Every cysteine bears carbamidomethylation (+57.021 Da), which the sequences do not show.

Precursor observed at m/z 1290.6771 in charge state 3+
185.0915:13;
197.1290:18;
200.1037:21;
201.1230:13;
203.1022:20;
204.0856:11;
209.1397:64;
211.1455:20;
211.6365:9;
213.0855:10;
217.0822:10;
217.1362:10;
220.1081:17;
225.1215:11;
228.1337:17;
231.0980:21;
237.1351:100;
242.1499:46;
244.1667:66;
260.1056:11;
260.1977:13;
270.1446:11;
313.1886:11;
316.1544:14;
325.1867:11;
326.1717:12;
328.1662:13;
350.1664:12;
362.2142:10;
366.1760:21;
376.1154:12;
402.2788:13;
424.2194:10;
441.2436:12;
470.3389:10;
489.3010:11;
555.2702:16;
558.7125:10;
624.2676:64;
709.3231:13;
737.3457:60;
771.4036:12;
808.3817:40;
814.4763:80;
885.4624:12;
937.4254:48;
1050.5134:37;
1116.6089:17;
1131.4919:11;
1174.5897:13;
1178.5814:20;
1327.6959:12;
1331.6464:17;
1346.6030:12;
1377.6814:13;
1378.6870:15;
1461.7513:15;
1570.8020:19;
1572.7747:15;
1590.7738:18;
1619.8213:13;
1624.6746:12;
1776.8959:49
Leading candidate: VHEEEIAELQAQIQYAQISVEMDVSSKPDLSAALK
Confidence in the match: 99%
Molecular formula: C168H273N43O59S
Precursor mass error: +17.8 ppm
Bond coverage: 17 of 34
Source protein: Neurofilament light polypeptide (NEFL, A0ABI7YWN3)
Organism: Felis catus
Observed mass: 3869.009 Da
Order not shown by the fragments: V1-H2, A11-Q12, I13-I18, S19-V20, M22-V24, S25-K27, P28-L30, L34-K35
Interpreted peaks: b2 237.14, y8 814.48, a2 209.14, b5 624.27, b6 737.35, y17 1776.90, b8 937.43, int. LQ 242.15, b7 808.38, b9 1050.51, int. QA 200.10, b3 366.18, b10 1178.58, y15 1590.77, y11 1116.61, b12 isotope 1378.69, y14 1461.75, y15-18 1572.77, b12 1377.68, int. IS 201.12, y2 260.20, int. PD-28 185.09, y4 402.28, int. PDL 326.17, int. EMD 376.12, int. LQAQ 441.24, int. LQA 313.19, y5 489.30, int. PD 213.09

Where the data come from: The origin of the sample is Felis catus. Sample conditions: material: brain tissue; health: healthy. The peptides come from proteins digested with trypsin. Data were collected with HCD fragmentation on Q Exactive HF.